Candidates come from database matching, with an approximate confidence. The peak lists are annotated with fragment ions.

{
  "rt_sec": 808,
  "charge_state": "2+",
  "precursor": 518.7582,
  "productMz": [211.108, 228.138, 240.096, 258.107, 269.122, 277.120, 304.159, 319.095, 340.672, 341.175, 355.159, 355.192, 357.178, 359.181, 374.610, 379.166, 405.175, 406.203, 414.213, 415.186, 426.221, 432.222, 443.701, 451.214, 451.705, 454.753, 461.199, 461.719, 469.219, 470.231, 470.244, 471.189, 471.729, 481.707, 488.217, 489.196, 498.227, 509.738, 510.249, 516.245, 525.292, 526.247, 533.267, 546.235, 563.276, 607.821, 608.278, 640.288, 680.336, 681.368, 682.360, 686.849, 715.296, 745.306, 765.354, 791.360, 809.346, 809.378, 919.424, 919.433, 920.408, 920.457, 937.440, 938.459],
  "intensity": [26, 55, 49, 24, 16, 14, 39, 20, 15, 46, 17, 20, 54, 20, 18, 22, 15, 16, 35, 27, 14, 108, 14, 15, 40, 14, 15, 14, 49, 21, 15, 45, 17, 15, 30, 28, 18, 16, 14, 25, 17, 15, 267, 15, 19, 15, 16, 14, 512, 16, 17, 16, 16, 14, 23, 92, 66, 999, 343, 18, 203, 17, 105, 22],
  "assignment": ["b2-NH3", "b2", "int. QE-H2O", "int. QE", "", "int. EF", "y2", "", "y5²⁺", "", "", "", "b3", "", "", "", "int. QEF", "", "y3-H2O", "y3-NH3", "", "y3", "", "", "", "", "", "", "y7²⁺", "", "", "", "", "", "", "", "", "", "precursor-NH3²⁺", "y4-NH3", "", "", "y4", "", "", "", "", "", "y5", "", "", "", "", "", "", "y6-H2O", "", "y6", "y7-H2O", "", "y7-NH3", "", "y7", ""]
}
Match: VQEFTQER, 99%
Molecular formula: C44H69N13O16 | Mass error: +3.2 ppm | Intensity explained: 78% | Backbone bonds with an ion: 6 of 7 | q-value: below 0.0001 | From protein: WD-repeat family protein (BruAb2_0246, Q579K1) | Location: 117-124 | Species: Brucella abortus | Neutral mass: 1035.502 Da | Order taken from the database: E7-R8

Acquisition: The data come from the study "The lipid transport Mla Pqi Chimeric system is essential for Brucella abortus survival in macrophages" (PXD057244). In terms of species, the sample is from Brucella abortus. Conditions of this sample: material: cell lysate; extract: Strep-tag affinity pull-down of MpcA (MagStrep XT beads). Protease for the digest: trypsin. Which instrument? timsTOF Pro.